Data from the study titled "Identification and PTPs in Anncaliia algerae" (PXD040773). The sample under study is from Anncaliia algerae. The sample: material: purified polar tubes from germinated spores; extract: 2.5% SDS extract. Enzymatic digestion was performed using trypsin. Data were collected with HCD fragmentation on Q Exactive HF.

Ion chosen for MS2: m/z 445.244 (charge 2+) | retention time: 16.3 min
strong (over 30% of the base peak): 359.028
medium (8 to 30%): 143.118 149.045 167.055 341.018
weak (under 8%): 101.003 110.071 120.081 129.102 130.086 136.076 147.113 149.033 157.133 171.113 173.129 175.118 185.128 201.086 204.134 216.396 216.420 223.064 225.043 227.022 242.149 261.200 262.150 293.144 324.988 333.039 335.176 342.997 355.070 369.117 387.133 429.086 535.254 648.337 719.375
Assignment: AVAIAEMGK, probability 0.99
Modified residues: none; Molecular formula: C38H68N10O12S; Backbone bonds with an ion: 6 of 8; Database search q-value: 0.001; Protein match: T-complex protein 1, zeta subunit (H312_01497, A0A059F1E3); Precursor neutral mass: 888.473 Da; Order not fixed by the main ion series: A1-V2, A5-E6
Marked peaks: 129.102 = y(1)-H2O, 130.086 = y(1)-NH3, 143.118 = a(2), 147.113 = y(1), 171.113 = b(2), 204.134 = y(2), 242.149 = b(3), 335.176 = y(3), 535.254 = y(5), 648.337 = y(6), 719.375 = y(7)